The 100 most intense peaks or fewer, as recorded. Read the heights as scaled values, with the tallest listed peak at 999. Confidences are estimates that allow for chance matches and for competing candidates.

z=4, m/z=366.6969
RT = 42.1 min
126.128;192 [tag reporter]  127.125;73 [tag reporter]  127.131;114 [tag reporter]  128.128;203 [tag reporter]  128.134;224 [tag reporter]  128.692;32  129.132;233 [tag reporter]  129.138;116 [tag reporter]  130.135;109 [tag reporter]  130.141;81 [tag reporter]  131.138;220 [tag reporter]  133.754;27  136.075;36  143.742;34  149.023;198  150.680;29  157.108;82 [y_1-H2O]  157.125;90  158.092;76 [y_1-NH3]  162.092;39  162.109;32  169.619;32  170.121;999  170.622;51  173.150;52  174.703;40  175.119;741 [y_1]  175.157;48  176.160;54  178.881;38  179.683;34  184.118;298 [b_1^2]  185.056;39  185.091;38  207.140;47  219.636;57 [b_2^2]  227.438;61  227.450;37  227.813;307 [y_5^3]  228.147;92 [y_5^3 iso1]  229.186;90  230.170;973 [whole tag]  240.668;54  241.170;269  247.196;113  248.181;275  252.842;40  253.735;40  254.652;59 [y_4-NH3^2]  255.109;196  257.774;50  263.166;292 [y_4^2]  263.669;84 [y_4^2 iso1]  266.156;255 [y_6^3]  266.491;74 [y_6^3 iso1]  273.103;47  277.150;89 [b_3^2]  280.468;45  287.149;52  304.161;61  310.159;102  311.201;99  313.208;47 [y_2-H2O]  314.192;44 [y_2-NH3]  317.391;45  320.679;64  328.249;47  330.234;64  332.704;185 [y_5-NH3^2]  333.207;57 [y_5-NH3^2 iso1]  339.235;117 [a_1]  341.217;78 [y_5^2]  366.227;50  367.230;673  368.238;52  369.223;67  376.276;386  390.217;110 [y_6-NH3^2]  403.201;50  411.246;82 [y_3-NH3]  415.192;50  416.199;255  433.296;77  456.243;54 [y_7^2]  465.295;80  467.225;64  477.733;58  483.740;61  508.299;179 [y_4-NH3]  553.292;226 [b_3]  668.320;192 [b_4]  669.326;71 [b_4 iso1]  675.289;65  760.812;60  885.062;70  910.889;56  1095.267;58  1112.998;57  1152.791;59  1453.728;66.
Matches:
1. (+229.16)-HADDDRPPRR (0.99)
Molecular formula: C57[13C]4H99N22[15N]O19; Calculated mass: 1462.7592 Da; Intensity explained: 51%; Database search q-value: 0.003; Protein: Eukaryotic translation initiation factor 3 subunit A (EIF3A, Q14152); Residues: 1011-1020; Organism: Homo sapiens; Precursor neutral mass: 1462.758 Da; Residues whose order the peaks leave open: P7-R9

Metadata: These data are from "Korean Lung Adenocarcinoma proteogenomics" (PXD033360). organism=Homo sapiens. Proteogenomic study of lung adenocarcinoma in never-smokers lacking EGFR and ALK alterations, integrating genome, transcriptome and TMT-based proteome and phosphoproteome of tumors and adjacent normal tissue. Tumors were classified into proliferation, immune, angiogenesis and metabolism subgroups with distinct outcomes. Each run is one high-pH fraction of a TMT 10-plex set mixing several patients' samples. Peptides were generated by digestion with trypsin. The fragmentation method was HCD, and the measurements were made on Q Exactive.